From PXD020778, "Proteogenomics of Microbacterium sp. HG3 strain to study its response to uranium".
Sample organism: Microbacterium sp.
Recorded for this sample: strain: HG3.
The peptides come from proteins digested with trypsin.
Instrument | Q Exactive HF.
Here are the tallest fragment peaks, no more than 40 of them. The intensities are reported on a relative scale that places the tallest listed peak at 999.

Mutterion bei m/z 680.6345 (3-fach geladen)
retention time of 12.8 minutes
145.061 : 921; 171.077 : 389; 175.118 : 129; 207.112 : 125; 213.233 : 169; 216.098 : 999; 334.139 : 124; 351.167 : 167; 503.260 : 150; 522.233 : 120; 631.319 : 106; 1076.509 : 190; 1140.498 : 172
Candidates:
1. SGAYPASEHGYAM[Oxidation]AQGEAAR (fairly confident, 90%)
Modifications: oxidation on M13
Elemental formula: C85H126N26O31S
Calculated mass: 2038.8803 Da
Precursor mass error: +0.7 ppm
Residues the ladder does not order: S1-G2, Y4-H9, G10-A14, G16-A19
Peak assignments:
145.061 : 921 "b2"; 171.077 : 389 "?"; 175.118 : 129 "y1"; 207.112 : 125 "?"; 213.233 : 169 "?"; 216.098 : 999 "b3"; 334.139 : 124 "?"; 351.167 : 167 "?"; 503.260 : 150 "y5"; 522.233 : 120 "int PASEH"; 631.319 : 106 "y6"; 1076.509 : 190 "y11-CH4SO"; 1140.498 : 172 "y11"